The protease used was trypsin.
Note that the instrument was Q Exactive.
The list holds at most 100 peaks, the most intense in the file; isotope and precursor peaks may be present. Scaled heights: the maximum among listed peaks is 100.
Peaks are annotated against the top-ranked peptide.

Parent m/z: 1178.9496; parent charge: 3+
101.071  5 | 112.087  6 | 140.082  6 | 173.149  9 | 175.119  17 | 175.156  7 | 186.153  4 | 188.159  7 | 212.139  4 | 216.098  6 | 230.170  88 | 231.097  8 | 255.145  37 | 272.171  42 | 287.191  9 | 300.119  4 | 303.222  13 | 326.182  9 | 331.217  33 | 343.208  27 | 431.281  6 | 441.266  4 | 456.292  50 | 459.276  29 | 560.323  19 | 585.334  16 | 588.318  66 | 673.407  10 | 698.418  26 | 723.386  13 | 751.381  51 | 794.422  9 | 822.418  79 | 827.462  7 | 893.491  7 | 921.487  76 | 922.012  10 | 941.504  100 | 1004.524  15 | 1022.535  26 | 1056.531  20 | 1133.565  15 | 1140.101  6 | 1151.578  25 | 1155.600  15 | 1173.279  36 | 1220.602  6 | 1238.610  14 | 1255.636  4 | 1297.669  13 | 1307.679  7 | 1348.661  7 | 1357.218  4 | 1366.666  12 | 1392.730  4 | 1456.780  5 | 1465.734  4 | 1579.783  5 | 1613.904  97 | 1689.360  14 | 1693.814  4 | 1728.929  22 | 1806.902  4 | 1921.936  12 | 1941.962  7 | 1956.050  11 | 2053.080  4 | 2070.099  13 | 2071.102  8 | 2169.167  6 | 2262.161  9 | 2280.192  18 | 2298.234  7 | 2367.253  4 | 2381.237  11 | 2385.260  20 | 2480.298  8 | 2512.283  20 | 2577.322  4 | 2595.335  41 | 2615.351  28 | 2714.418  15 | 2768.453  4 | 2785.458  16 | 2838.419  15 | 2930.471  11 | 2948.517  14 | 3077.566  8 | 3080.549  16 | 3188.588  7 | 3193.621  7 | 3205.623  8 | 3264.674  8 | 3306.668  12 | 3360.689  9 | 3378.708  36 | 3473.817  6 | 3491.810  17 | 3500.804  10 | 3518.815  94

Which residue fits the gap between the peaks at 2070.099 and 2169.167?
Peak-to-peak difference 99.068; matches valine (V), residue mass 99.068.

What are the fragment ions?
y_1 = 175.119, y_2 = 272.171, y_3 = 343.208, y_4 = 456.292, y_5 = 585.334, y_6 = 698.418, y_7 = 827.462, y_8 = 941.504, y_9 = 1056.531, y_10 = 1155.600, y_12 = 1613.904, y_13 = 1728.929, y_15 = 1956.050, y_16 = 2070.099, y_17 = 2169.167, y_21^2+ = 1307.679, y_22^2+ = 1357.218, y_23^2+ = 1392.730, b_1 = 331.217, b_2 = 459.276, b_3 = 588.318, b_4 = 751.381, b_5 = 822.418, b_6 = 921.487, b_7 = 1022.535, b_8 = 1151.578, b_9 = 1238.610, b_10 = 1366.666, b_11 = 1465.734, b_12 = 1579.783, b_13 = 1693.814, b_14 = 1806.902, b_15 = 1921.936, b_16^2+ = 1140.101, b_19^2+ = 1297.669, b_26 = 3360.689, y_2-NH3 = 255.145, y_3-NH3 = 326.182, y_16-NH3 = 2053.080, y_18-NH3 = 2280.192, y_24-NH3 = 2930.471, b_2-H2O = 441.266, b_7-H2O = 1004.524, b_8-H2O = 1133.565, b_9-H2O = 1220.602, b_10-H2O = 1348.661, b_16-NH3 = 2262.161, b_19-NH3 = 2577.322, a_1 = 303.222, a_2 = 431.281, a_3 = 560.323, a_4 = 723.386, a_5 = 794.422, a_6 = 893.491, precursor-NH3^3+ = 1173.279, SQ internal = 216.098, TE internal = 231.097, DK[+229.1629]TV internal = 673.407, immonium Q = 101.071, immonium R-NH3 = 112.087, whole tag = 230.170, y_16 isotope = 2071.102

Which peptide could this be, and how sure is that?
{"[+229.1629]-TQEYAVTESQVNNIDK[+229.1629]TVDNEIELAPR": "99%"}

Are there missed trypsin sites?
1 found, after K16.

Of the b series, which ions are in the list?
b1, b2, b3, b4, b5, b6, b7, b8, b9, b10, b11, b12, b13, b14, b15, b16, b19 and b26.